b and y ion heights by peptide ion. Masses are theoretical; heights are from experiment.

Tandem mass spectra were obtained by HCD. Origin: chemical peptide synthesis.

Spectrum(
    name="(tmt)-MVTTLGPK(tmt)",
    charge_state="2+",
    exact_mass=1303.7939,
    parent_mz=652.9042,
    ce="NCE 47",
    peakList={
    361.211: (100, "b1"),
    376.276: (28, "y1"),
    460.279: (41, "b2"),
    473.328: (42, "y2"),
    530.350: (48, "y3"),
    561.327: (36, "b3"),
    643.434: (12, "y4"),
    662.374: (24, "b4"),
    744.482: (6, "y5"),
    775.459: (5, "b5"),
    832.480: (4, "b6"),
    845.529: (5, "y6")
}
)

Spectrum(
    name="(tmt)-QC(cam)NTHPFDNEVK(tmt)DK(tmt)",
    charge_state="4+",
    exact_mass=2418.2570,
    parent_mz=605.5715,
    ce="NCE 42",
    peakList={
    120.081: (14, "immonium F"),
    358.229: (53, "b1"),
    376.276: (84, "y1"),
    424.784: (20, "y3(2+)"),
    435.708: (9, "b5(2+)"),
    474.318: (23, "y4(2+)"),
    491.303: (31, "y2"),
    517.292: (5, "y9(3+)"),
    518.259: (35, "b2"),
    538.839: (16, "y5(2+)"),
    562.979: (9, "y10(3+)"),
    595.861: (57, "y6(2+)"),
    632.302: (90, "b3"),
    653.374: (51, "y7(2+)"),
    726.909: (51, "y8(2+)"),
    733.350: (100, "b4"),
    775.435: (60, "y9(2+)"),
    848.561: (9, "y3"),
    870.409: (21, "b5")
}
)

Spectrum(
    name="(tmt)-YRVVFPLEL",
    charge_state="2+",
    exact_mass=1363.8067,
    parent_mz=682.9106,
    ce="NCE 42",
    peakList={
    132.102: (14, "y1"),
    261.145: (4, "y2"),
    374.239: (25, "b4(2+)"),
    393.234: (5, "b1"),
    447.774: (43, "b5(2+)"),
    471.281: (7, "y4"),
    496.300: (100, "b6(2+)"),
    549.335: (14, "b2"),
    552.842: (25, "b7(2+)"),
    617.363: (13, "b8(2+)"),
    618.350: (3, "y5"),
    648.403: (9, "b3"),
    747.471: (15, "b4"),
    894.540: (29, "b5"),
    972.588: (2, "y8"),
    991.593: (2, "b6"),
    1104.677: (5, "b7")
}
)

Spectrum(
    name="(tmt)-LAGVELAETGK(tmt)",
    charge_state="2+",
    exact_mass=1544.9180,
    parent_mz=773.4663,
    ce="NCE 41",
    peakList={
    343.254: (96, "b1"),
    376.276: (40, "y1"),
    414.291: (54, "b2"),
    433.297: (45, "y2"),
    471.313: (95, "b3"),
    534.345: (51, "y3"),
    570.381: (49, "b4"),
    663.387: (25, "y4"),
    699.424: (100, "b5"),
    734.425: (39, "y5"),
    812.508: (41, "b6"),
    847.509: (20, "y6"),
    883.545: (29, "b7"),
    976.551: (19, "y7"),
    1012.588: (15, "b8"),
    1075.620: (3, "y8"),
    1113.635: (5, "b9"),
    1132.641: (9, "y9"),
    1203.678: (12, "y10")
}
)

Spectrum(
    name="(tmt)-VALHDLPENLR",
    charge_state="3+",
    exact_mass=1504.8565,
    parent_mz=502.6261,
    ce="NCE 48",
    peakList={
    175.119: (17, "y1"),
    288.203: (4, "y2"),
    325.713: (7, "b4(2+)"),
    329.239: (35, "b1"),
    383.226: (12, "b5(2+)"),
    400.276: (100, "b2"),
    402.246: (9, "y3"),
    513.360: (77, "b3"),
    531.289: (6, "y4"),
    628.341: (22, "y5"),
    741.425: (7, "y6"),
    765.446: (2, "b5"),
    856.452: (3, "y7")
}
)

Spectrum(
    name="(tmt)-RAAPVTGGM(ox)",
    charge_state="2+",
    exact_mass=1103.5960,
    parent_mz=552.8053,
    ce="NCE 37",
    peakList={
    166.053: (100, "y1"),
    223.075: (32, "y2"),
    280.096: (17, "y3"),
    313.203: (25, "b4(2+)"),
    362.737: (33, "b5(2+)"),
    381.144: (17, "y4"),
    386.271: (11, "b1"),
    413.261: (30, "b6(2+)"),
    441.772: (37, "b7(2+)"),
    470.282: (49, "b8(2+)"),
    528.346: (17, "b3"),
    724.467: (40, "b5"),
    825.514: (19, "b6"),
    882.536: (22, "b7"),
    939.557: (28, "b8")
}
)

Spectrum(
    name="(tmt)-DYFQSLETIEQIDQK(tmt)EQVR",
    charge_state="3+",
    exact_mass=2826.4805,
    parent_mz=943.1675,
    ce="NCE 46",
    peakList={
    175.119: (33, "y1"),
    266.148: (4, "y4(2+)"),
    274.187: (5, "y2"),
    345.197: (100, "b1"),
    402.246: (16, "y3"),
    508.260: (67, "b2"),
    508.806: (6, "y6(2+)"),
    531.289: (8, "y4"),
    655.329: (48, "b3"),
    783.387: (35, "b4"),
    858.478: (5, "y12(2+)"),
    870.419: (31, "b5"),
    888.546: (2, "y5"),
    983.504: (7, "b6"),
    1016.605: (9, "y6"),
    1112.546: (8, "b7"),
    1131.632: (3, "y7"),
    1213.594: (2, "b8"),
    1244.716: (3, "y8")
}
)

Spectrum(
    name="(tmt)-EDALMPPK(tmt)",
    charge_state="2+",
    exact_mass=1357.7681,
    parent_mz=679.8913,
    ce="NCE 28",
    peakList={
    359.213: (9, "b1"),
    376.276: (21, "y1"),
    473.328: (11, "y2"),
    474.240: (31, "b2"),
    545.277: (16, "b3"),
    570.381: (100, "y3"),
    658.361: (39, "b4"),
    701.422: (23, "y4"),
    789.401: (59, "b5"),
    814.506: (4, "y5"),
    885.543: (11, "y6"),
    1000.570: (3, "y7")
}
)

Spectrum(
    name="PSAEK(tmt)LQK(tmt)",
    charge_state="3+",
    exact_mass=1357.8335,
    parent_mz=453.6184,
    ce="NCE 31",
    peakList={
    185.092: (13, "b2"),
    256.129: (4, "b3"),
    371.718: (23, "b5(2+)"),
    376.276: (25, "y1"),
    385.172: (4, "b4"),
    428.260: (7, "b6(2+)"),
    487.842: (24, "y4(2+)"),
    492.290: (3, "b7(2+)"),
    504.334: (24, "y2"),
    552.363: (24, "y5(2+)"),
    587.882: (58, "y6(2+)"),
    617.418: (16, "y3"),
    631.398: (100, "y7(2+)")
}
)